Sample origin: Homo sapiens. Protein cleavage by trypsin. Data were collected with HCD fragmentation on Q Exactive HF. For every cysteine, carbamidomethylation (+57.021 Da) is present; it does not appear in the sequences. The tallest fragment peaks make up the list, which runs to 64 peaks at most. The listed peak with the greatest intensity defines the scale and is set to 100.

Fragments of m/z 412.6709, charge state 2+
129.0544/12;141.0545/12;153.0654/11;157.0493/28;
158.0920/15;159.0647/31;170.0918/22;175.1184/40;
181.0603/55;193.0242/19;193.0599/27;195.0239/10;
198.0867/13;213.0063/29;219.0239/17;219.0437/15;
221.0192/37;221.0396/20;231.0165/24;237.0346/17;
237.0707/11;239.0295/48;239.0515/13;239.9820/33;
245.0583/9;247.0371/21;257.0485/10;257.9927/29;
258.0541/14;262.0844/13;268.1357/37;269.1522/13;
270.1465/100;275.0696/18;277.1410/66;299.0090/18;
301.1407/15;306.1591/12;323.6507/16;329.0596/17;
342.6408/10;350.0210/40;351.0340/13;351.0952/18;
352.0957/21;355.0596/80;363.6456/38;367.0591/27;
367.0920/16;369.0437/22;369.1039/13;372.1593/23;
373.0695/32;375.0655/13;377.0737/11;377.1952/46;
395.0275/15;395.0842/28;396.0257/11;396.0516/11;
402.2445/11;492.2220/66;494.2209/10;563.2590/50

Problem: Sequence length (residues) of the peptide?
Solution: Its length is 7 residues.

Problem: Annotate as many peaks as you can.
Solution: 175.1184 -> y1; 306.1591 -> y2; 377.1952 -> y3; 492.2220 -> y4; 563.2590 -> y5; 262.0844 -> b2; 158.0920 -> y1-NH3; 198.0867 -> b2-CH4SO; 245.0583 -> b2-NH3

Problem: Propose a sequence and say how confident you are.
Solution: {"NM[Oxidation]ADAMR": 0.99}

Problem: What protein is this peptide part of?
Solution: ATP-citrate synthase (ACLY, P53396), residues 555 to 561.